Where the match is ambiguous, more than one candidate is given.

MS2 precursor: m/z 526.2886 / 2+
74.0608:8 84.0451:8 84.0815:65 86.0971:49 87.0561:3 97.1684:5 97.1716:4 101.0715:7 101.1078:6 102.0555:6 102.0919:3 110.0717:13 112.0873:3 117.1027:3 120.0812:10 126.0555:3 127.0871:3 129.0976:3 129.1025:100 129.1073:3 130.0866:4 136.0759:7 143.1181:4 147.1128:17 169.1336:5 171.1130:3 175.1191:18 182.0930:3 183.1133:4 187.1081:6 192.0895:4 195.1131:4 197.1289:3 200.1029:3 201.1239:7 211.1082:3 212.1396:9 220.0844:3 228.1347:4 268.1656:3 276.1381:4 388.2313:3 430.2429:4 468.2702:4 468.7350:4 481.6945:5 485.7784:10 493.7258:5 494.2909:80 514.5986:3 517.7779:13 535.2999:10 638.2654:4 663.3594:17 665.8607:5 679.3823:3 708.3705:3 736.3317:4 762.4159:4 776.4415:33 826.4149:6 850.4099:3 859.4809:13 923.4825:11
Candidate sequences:
1. KM(+15.99)LQFVNR, 99%
Modifications: oxidation on M2 | Elemental formula: C46H78N14O12S | Explained intensity: 54% | Bond coverage: 6 of 7 | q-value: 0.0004 | Protein: Protein purity of essence (poe, Q9VLT5) | Position in protein: 1477-1484
Identified fragments:
74.0608 8 unassigned
84.0451 8 Q-NH3 immonium
84.0815 65 K-NH3 immonium
86.0971 49 L/I immonium
87.0561 3 N immonium
97.1684 5 unassigned
97.1716 4 unassigned
101.0715 7 Q immonium
101.1078 6 a1
102.0555 6 unassigned
102.0919 3 unassigned
110.0717 13 unassigned
112.0873 3 R-NH3 immonium
117.1027 3 unassigned
120.0812 10 F immonium
126.0555 3 unassigned
127.0871 3 unassigned
129.0976 3 unassigned
129.1025 100 unassigned
129.1073 3 unassigned
130.0866 4 unassigned
136.0759 7 unassigned
143.1181 4 unassigned
147.1128 17 unassigned
169.1336 5 unassigned
171.1130 3 unassigned
175.1191 18 y1
182.0930 3 unassigned
183.1133 4 unassigned
187.1081 6 unassigned
192.0895 4 unassigned
195.1131 4 unassigned
197.1289 3 unassigned
200.1029 3 unassigned
201.1239 7 unassigned
211.1082 3 unassigned
212.1396 9 b2-CH4SO
220.0844 3 unassigned
228.1347 4 unassigned
268.1656 3 unassigned
276.1381 4 b2
388.2313 3 y3
430.2429 4 unassigned
468.2702 4 unassigned
468.7350 4 unassigned
481.6945 5 unassigned
485.7784 10 unassigned
493.7258 5 unassigned
494.2909 80 precursor-CH4SO++
514.5986 3 unassigned
517.7779 13 precursor-NH3++
535.2999 10 y4
638.2654 4 unassigned
663.3594 17 y5
665.8607 5 unassigned
679.3823 3 unassigned
708.3705 3 unassigned
736.3317 4 unassigned
762.4159 4 unassigned
776.4415 33 y6
826.4149 6 unassigned
850.4099 3 unassigned
859.4809 13 y7-CH4SO
923.4825 11 y7

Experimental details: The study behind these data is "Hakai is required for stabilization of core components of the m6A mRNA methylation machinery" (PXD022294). The sample was prepared from Drosophila melanogaster. Experimental condition: strain: S2R+; material: cells; genotype: control knockdown (lacZ dsRNA). Cleavage enzyme: trypsin. Which instrument and fragmentation? Q Exactive Plus and HCD.